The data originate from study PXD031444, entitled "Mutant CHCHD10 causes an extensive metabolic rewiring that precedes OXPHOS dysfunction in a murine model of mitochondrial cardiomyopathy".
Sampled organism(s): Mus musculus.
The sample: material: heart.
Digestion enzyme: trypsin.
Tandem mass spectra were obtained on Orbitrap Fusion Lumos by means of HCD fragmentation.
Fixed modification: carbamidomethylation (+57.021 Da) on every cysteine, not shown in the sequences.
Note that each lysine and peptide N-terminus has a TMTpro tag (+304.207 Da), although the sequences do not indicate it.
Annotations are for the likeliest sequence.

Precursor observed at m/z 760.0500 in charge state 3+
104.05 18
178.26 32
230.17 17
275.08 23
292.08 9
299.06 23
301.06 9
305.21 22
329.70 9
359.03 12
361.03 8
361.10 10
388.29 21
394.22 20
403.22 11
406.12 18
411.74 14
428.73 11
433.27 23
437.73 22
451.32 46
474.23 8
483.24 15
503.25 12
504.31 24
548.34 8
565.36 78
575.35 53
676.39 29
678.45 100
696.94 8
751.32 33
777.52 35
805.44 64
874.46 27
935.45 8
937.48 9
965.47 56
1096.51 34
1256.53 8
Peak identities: 451.32: y1; 565.36: y2; 678.45: y3; 777.52: y4; 433.27: b1; 504.31: b2; 575.35: b3; 676.39: b4; 805.44: b5; 965.47: b6; 1096.51: b7; 1256.53: b8; 548.34: y2-NH3; 937.48: a6; 275.08: internal CN; 292.08: internal CM; 406.12: internal MCN; 104.05: imm(M); 305.21: tag ion
Assignment: QAATECMCNMVLNK
Probability: 0.99
Modifications: only the fixed ones
Chemical formula: C81[13C]14H162N22[15N]4O29S4
Monoisotopic mass: 2277.1235 Da
Precursor error: +2.0 ppm
Share of listed intensity explained: 67%
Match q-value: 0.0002
Protein match: Protein unc-45 homolog B (Unc45b, Q8CGY6)
Organism: Mus musculus
Neutral mass: 2277.128 Da
Residues the ladder does not order: N9-M10